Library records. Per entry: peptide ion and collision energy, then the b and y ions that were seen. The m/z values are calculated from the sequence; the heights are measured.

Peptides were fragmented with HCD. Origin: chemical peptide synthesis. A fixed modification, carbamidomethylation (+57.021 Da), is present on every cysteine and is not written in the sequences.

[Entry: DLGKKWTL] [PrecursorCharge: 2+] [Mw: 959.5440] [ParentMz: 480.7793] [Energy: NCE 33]
mass | intensity | Ion
132.102 | 256 | y1
229.118 | 329 | b2
233.150 | 308 | y2
286.140 | 31 | b3
338.213 | 16 | y5^2+
364.708 | 30 | b6^2+
366.724 | 416 | y6^2+
415.232 | 70 | b7^2+
419.229 | 60 | y3
423.266 | 533 | y7^2+
542.330 | 87 | b5
547.324 | 263 | y4
675.419 | 117 | y5
728.409 | 169 | b6
732.440 | 999 | y6
829.457 | 108 | b7
845.524 | 17 | y7
$$$$

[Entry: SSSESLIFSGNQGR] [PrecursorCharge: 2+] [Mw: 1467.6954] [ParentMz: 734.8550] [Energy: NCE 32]
mass | intensity | Ion
175.071 | 47 | b2
175.119 | 31 | y1
232.140 | 34 | y2
262.103 | 18 | b3
360.199 | 24 | y3
391.146 | 47 | b4
439.728 | 4 | y8^2+
474.242 | 27 | y4
478.178 | 40 | b5
531.263 | 186 | y5
591.262 | 56 | b6
618.295 | 378 | y6
704.346 | 23 | b7
765.364 | 999 | y7
851.415 | 4 | b8
878.448 | 635 | y8
991.532 | 163 | y9
1078.564 | 204 | y10
1207.607 | 32 | y11
1294.639 | 27 | y12
$$$$

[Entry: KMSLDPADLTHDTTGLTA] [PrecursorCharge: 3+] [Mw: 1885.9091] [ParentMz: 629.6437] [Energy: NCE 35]
mass | intensity | Ion
191.103 | 999 | y2
260.143 | 72 | b2
304.187 | 8 | y3
336.673 | 20 | b6^2+
347.175 | 31 | b3
372.191 | 13 | b7^2+
460.259 | 53 | b4
563.304 | 23 | y6
575.286 | 411 | b5
605.300 | 41 | b11^2+
608.296 | 17 | y12^2+
662.814 | 206 | b12^2+
672.339 | 20 | b6
713.338 | 122 | b13^2+
714.336 | 24 | y14^2+
743.376 | 26 | b7
763.861 | 56 | b14^2+
770.878 | 78 | y15^2+
792.372 | 476 | b15^2+
848.914 | 153 | b16^2+
858.403 | 95 | b8
899.438 | 24 | b17^2+
971.487 | 28 | b9
1072.534 | 47 | b10
1209.593 | 16 | b11
$$$$

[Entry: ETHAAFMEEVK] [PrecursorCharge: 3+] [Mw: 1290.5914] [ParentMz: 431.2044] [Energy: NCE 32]
mass | intensity | Ion
147.113 | 909 | y1
231.098 | 96 | b2
246.181 | 891 | y2
318.157 | 37 | y5^2+
368.156 | 208 | b3
375.224 | 224 | y3
427.210 | 19 | y7^2+
439.194 | 349 | b4
504.266 | 999 | y4
510.231 | 513 | b5
581.782 | 17 | y10^2+
635.307 | 649 | y5
657.299 | 248 | b6
782.375 | 62 | y6
788.340 | 21 | b7
917.382 | 13 | b8
924.450 | 30 | y8
$$$$

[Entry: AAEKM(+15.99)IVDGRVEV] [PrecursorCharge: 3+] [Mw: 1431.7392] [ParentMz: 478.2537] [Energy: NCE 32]
mass | intensity | Ion
118.086 | 43 | y1
143.081 | 145 | b2
247.129 | 7 | y2
272.124 | 20 | b3
274.131 | 39 | b5^2+
346.197 | 5 | y3
400.219 | 122 | b4
502.298 | 8 | y4
517.271 | 2 | y9^2+
544.282 | 13 | b10^2+
547.254 | 209 | b5
559.320 | 302 | y5
581.318 | 47 | y10^2+
593.816 | 3 | b11^2+
645.840 | 30 | y11^2+
658.337 | 24 | b12^2+
660.339 | 290 | b6
674.347 | 999 | y6
681.358 | 32 | y12^2+
759.407 | 4 | b7
773.415 | 149 | y7
886.499 | 53 | y8
1033.535 | 26 | y9
$$$$

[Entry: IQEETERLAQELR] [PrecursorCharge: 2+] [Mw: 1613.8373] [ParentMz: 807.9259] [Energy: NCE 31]
mass | intensity | Ion
175.119 | 650 | y1
242.150 | 190 | b2
288.203 | 999 | y2
371.193 | 53 | b3
443.267 | 283 | y7^2+
545.304 | 46 | y4
558.312 | 278 | y9^2+
616.341 | 112 | y5
622.833 | 272 | y10^2+
664.328 | 128 | b11^2+
729.425 | 140 | y6
751.384 | 51 | y12^2+
886.427 | 47 | b7
1070.548 | 48 | b9
1198.606 | 103 | b10
1327.649 | 680 | b11
1440.733 | 263 | b12
$$$$

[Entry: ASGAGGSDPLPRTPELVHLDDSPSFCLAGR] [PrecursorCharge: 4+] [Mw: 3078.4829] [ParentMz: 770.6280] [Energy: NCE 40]
mass | intensity | Ion
159.076 | 398 | b2
175.119 | 513 | y1
216.098 | 462 | b3
232.140 | 181 | y2
287.135 | 154 | b4
303.178 | 166 | y3
416.262 | 173 | y4
454.226 | 113 | y8^2+
576.292 | 293 | y5
723.361 | 183 | y6
737.841 | 196 | y13^2+
810.393 | 188 | y7
826.425 | 167 | y22^3+
907.445 | 777 | y8
908.438 | 419 | y16^2+
994.477 | 999 | y9
1109.504 | 440 | y10
1224.531 | 593 | y11
1337.615 | 557 | y12
1474.674 | 150 | y13
$$$$

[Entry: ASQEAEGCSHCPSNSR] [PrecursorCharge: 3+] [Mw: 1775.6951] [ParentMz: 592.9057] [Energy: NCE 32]
mass | intensity | Ion
159.076 | 175 | b2
175.119 | 31 | y1
287.135 | 79 | b3
360.658 | 44 | y6^2+
416.178 | 95 | b4
429.188 | 138 | y7^2+
463.226 | 52 | y4
472.704 | 82 | y8^2+
552.719 | 93 | y9^2+
560.279 | 764 | y5
581.230 | 809 | y10^2+
645.751 | 490 | y11^2+
681.270 | 999 | y12^2+
720.309 | 449 | y6
745.791 | 719 | y13^2+
801.799 | 271 | b15^2+
809.820 | 52 | y14^2+
853.336 | 42 | y15^2+
857.368 | 110 | y7
944.400 | 130 | y8
1161.452 | 64 | y10
$$$$

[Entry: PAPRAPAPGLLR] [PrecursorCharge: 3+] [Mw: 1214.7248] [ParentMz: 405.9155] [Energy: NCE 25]
mass | intensity | Ion
169.097 | 107 | b2
175.119 | 19 | y1
211.629 | 6 | b4^2+
247.148 | 20 | b5^2+
266.150 | 1 | b3
278.184 | 159 | y5^2+
288.203 | 6 | y2
295.674 | 25 | b6^2+
331.193 | 66 | b7^2+
362.229 | 1 | y7^2+
379.719 | 4 | b8^2+
397.748 | 1 | y8^2+
401.287 | 11 | y3
408.230 | 5 | b9^2+
422.251 | 3 | b4
458.309 | 69 | y4
464.772 | 5 | b10^2+
475.798 | 8 | y9^2+
493.288 | 70 | b5
521.314 | 2 | b11^2+
524.325 | 999 | y10^2+
555.361 | 153 | y5
559.843 | 286 | y11^2+
590.341 | 1 | b6
626.398 | 12 | y6
661.378 | 91 | b7
723.451 | 10 | y7
794.488 | 11 | y8
815.452 | 4 | b9
928.536 | 2 | b10
$$$$